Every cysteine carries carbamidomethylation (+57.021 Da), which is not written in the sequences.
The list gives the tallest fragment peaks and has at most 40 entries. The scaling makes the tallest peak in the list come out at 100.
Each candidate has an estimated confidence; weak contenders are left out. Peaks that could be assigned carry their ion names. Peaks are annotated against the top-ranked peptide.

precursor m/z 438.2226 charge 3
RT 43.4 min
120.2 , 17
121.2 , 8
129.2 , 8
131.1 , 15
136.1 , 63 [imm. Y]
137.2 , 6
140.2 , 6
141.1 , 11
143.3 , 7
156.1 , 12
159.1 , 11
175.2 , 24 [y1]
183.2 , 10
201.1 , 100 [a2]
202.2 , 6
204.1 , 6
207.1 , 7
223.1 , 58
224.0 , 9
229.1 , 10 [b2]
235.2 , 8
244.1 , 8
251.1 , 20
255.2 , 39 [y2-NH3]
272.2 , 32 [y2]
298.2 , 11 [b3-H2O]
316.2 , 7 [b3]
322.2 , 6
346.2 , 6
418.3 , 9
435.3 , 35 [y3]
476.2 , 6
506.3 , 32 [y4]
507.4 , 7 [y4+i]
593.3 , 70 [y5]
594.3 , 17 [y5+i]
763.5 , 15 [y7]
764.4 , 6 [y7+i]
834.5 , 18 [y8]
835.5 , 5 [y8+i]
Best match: DISYAGISAYPR, 99%
Modified residues: none; Elemental formula: C59H89N15O19; Calculated monoisotopic mass: 1311.6459 Da; Precursor error: +0.0 ppm; Cleavages seen: 9 of 11; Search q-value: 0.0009

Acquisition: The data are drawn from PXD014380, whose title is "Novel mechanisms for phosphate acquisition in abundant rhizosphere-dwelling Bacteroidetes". Sample source (organism): Flavobacterium sp. 316. The sample: strain: DSM2064 (UW101); treatment: phosphate replete; dose: 1.4 mM KH2PO4; medium: Minimal A medium with glucose. Digestion: trypsin. These spectra were measured on Orbitrap Fusion ETD. Fragment tolerance: 0.5 m/z.